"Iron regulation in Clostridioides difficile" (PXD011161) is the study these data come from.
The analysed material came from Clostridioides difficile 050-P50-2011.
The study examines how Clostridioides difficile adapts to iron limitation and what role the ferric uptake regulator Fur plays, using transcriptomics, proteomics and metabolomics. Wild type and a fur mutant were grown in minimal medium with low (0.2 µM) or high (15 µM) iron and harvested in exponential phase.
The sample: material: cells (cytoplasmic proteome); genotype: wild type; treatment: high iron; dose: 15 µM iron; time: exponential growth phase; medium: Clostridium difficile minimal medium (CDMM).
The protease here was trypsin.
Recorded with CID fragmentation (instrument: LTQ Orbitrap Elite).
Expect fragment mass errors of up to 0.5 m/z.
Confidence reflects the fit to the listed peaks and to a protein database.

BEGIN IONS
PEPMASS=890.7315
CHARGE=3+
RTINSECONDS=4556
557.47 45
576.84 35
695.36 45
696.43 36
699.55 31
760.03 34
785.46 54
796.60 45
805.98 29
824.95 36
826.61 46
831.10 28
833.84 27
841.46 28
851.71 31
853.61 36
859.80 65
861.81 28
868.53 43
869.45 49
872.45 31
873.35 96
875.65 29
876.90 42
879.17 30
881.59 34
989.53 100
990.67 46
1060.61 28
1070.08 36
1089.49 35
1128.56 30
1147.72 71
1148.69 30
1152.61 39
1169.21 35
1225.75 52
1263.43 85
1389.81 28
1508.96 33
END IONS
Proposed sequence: GPSWANSLFEDNAEYGFGM[Oxidation]YTAVK
Match confidence: toss-up, 60%
Other possibilities: n/a
Fragment matches: 989.53 = y9, 785.46 = y7, 990.67 = y9 isotope, 695.36 = b13++, 1152.61 = y10, 576.84 = y10++, 1089.49 = b10, 760.03 = b14++, 841.46 = b15++, 1389.81 = b13